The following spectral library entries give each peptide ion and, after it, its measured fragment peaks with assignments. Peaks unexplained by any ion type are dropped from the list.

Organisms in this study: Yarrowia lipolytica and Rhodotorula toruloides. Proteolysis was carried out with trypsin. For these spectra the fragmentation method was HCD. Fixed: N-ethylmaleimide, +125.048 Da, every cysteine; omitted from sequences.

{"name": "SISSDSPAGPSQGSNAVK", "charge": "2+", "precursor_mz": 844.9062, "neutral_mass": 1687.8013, "mz": [130.085,147.112,173.127,175.070,201.122,203.065,246.179,270.143,272.086,288.153,290.097,357.177,377.128,431.262,444.229,472.203,490.212,518.291,549.249,556.786,559.236,575.313,577.245,591.298,600.302,674.297,692.319,703.376,727.331,735.843,744.848,745.336,790.403,802.365,835.899,887.456,944.476,1015.514,1112.567,1199.601,1314.635,1401.658,1470.669,1488.690], "I": [3,5,25,3,15,2,5,2,6,8,8,3,9,4,2,4,6,4,2,36,10,13,6,2,13,2,2,5,4,6,14,3,3,3,7,36,53,17,100,27,8,8,2,11], "assignment": ["y1-NH3","y1","a2","internal SS","b2","internal SD","y2","b3-H2O","internal SSD-H2O","b3","internal SSD","b4-H2O","internal SSDS","y4","y9++","b5-H2O","b5","y5","a6","y12++","b6-H2O","y6","b6","y13-H2O++","y13++","b7","y15-H2O++","y7","b8-H2O","y16-H2O++","y16++","b8","y8","b9","precursor-H2O++","y9","y10","y11","y12","y13","y14","y15","y16-H2O","y16"]}
Confidence in the match: firm

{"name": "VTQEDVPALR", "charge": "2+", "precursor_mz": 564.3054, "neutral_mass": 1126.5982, "mz": [173.128,175.119,183.113,201.123,212.103,230.113,240.098,258.109,271.177,288.202,311.172,329.181,344.143,355.125,359.156,359.240,373.136,430.230,439.266,455.244,456.293,458.225,464.249,472.206,474.184,505.769,506.260,514.773,545.260,555.362,573.252,644.322,654.308,655.296,670.388,672.320,781.417,799.430,909.478,910.462,927.489,1010.528,1011.519,1028.534], "I": [24,8,9,20,4,21,4,8,1,2,15,4,1,3,5,4,4,2,4,72,100,4,19,2,4,3,11,17,1,32,8,1,2,2,52,3,4,89,5,16,58,3,1,10], "assignment": ["a2","y1","b2-H2O","b2","internal TQ-H2O","internal TQ","internal QE-H2O","internal QE","y2-NH3","y2","b3-H2O","b3","internal EDV","internal QED-H2O","internal TQE","y3","internal QED","a4","y4-NH3","y8-H2O++","y4","b4","y8++","internal QEDV","internal TQED","y9-H2O++","y9-NH3++","y9++","a5","y5","b5","a6","b6-H2O","b6-NH3","y6","b6","y7-H2O","y7","y8-H2O","y8-NH3","y8","y9-H2O","y9-NH3","y9"]}
Confidence in the match: firm

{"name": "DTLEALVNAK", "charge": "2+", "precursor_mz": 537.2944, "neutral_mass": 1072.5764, "mz": [129.101,130.086,147.112,185.127,187.143,189.086,197.127,199.070,215.138,217.081,218.148,243.133,284.194,302.169,312.154,314.171,315.165,330.165,332.192,344.178,398.240,414.234,420.253,427.256,429.257,431.260,441.198,459.208,512.232,528.289,530.245,544.345,615.381,625.321,643.328,726.413,727.397,744.424,857.507], "I": [3,1,4,2,4,29,2,10,14,30,5,20,2,1,43,6,4,7,21,2,2,1,2,2,14,25,3,10,4,6,7,33,88,2,4,11,1,100,48], "assignment": ["y1-H2O","y1-NH3","y1","internal AL","internal TL-CO","a2","internal TL-H2O","b2-H2O","internal TL","b2","y2","internal LE","internal ALV","a3","b3-H2O","internal LEA","y3-NH3","b3","y3","internal TLE","internal ALVN","y4-NH3","y8-H2O++","internal LEAL","y8++","y4","b4-H2O","b4","b5-H2O","precursor-H2O++","b5","y5","y6","b6-H2O","b6","y7-H2O","y7-NH3","y7","y8"]}
Confidence in the match: firm